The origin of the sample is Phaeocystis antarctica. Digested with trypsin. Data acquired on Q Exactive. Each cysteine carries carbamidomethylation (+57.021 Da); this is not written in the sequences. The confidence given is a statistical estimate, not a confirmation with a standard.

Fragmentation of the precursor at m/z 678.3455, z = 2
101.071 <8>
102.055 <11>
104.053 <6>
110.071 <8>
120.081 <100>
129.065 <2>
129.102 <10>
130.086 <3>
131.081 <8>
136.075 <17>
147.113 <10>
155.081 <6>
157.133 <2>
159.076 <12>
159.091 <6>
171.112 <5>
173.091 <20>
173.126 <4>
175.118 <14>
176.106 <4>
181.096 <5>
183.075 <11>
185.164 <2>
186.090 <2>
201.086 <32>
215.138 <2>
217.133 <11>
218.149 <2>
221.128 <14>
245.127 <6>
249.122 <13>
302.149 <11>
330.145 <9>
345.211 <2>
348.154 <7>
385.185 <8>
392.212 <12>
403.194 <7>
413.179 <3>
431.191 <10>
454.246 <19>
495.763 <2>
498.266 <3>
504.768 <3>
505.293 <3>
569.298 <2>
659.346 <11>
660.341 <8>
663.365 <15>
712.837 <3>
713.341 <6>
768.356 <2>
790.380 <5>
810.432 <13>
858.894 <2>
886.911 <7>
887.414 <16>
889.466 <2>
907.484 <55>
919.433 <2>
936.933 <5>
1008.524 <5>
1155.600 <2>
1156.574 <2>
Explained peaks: 147.113 y1 +K | 218.149 y2 +A | 392.212 y4 +SS | 505.293 y5 +I | 663.365 y7 +GT | 810.432 y8 +F | 907.484 y9 +P | 454.246 y9 2+ | 1008.524 y10 +T | 504.768 y10 2+ | 1155.600 y11 +F | 201.086 b2 +EA | 348.154 b3 +F | 129.102 y1-H2O | 130.086 y1-NH3 | 889.466 y9-H2O | 495.763 y10-H2O 2+ | 569.298 y11-H2O 2+ | 183.075 b2-H2O | 330.145 b3-H2O | 431.191 b4-H2O | 102.055 a1 | 173.091 a2 | 131.081 internal GT-CO | 159.076 internal GT | 215.138 internal TI | 217.133 internal PF-CO | 221.128 internal FT-CO | 245.127 internal PF | 249.122 internal FT | 302.149 internal PFG | 403.194 internal TPFG | 120.081 imm F
Potential peptides:
1. EAFTPFGTISSAK (99%)
Chemical formula: C62H94N14O20; Calculated monoisotopic mass: 1354.6769 Da; Precursor mass error: -0.3 ppm; Bond coverage: 9 of 12; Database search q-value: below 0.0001; Protein: Polyadenylate-binding protein (PANT1444_LOCUS11531, A0A7S0ETD6); Position in protein: 256-268; Species: Phaeocystis antarctica; Neutral mass: 1354.676 Da